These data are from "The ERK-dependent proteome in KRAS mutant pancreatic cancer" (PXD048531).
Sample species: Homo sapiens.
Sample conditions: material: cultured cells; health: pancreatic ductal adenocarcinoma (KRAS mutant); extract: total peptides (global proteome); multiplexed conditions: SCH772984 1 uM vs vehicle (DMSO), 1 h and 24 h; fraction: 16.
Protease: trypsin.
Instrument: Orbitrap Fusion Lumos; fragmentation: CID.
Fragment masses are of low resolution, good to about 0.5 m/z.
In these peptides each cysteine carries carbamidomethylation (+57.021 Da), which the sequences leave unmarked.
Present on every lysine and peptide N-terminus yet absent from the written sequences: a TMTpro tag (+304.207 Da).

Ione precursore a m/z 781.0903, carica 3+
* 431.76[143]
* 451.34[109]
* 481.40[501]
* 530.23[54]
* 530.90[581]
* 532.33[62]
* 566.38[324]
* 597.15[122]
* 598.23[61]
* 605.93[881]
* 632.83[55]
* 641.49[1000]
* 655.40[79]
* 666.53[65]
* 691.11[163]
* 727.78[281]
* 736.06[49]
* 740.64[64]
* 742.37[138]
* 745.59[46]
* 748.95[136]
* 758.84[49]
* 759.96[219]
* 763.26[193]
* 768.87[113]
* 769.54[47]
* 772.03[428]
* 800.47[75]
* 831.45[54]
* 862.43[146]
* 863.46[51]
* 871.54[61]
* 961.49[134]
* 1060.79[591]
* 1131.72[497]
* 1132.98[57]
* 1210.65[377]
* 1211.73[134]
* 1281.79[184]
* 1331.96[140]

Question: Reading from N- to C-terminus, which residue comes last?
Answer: K (lysine).

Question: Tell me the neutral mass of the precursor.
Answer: The expression (m/z − 1.00728) × 3 evaluates to 2340.249 Da.

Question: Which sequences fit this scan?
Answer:
* LSEEVVVAPNQESGM(ox)K | 99%

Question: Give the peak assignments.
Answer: 431.76 (b5++) | 451.34 (y1) | 481.40 (b6++) | 530.90 (b7++) | 566.38 (b8++) | 597.15 (y8-H2O++ or y8-NH3++) | 605.93 (y8++) | 641.49 (y9++) | 655.40 (y3) | 691.11 (y10++) | 736.06 (b11++) | 740.64 (y11++) | 742.37 (y4) | 745.59 (b4-H2O) | 763.26 (b4) | 800.47 (b12++) | 862.43 (b5) | 871.54 (y5) | 961.49 (b6) | 1060.79 (b7) | 1131.72 (b8) | 1210.65 (y8) | 1211.73 (y8 isotope) | 1281.79 (y9)

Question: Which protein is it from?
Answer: Zinc finger CCCH domain-containing protein 14 (ZC3H14, Q6PJT7), residues 474 to 489.

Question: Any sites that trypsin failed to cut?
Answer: Missed cleavages: none.